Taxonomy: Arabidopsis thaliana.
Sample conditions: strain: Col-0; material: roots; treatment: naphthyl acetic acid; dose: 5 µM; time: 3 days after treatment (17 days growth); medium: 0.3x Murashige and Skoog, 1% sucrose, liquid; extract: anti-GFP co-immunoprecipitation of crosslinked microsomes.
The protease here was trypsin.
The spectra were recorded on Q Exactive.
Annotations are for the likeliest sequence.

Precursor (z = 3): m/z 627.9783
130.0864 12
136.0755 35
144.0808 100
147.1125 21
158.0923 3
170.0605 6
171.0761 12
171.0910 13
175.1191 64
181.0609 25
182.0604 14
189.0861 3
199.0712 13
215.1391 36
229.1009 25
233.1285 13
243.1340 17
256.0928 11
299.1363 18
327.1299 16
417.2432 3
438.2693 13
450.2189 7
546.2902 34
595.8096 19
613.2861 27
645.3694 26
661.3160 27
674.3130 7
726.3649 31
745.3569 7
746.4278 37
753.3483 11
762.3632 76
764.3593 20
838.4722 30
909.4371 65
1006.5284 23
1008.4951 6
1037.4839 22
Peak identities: 175.1191: y1 | 746.4278: y7 | 136.0755: immonium Y | 645.3694: y6 | 1006.5284: y9 | 595.8096: y11-H2O++ | 674.3130: b7 | 745.3569: b8 | 158.0923: y1-NH3
Peptide: APTM(+15.99)SAVAMPYTGGDIKR
Est. probability: 85%
Precursor mass error: +0.3 ppm
Stretches of unproven order: A1-V7, P10-Y11, G13-K17
Likely interfering peptide: ESGAFTDELER (2+, m/z 627.28): 417.2432: y3 | 546.2902: y4 | 661.3160: y5 | 762.3632: y6 | 909.4371: y7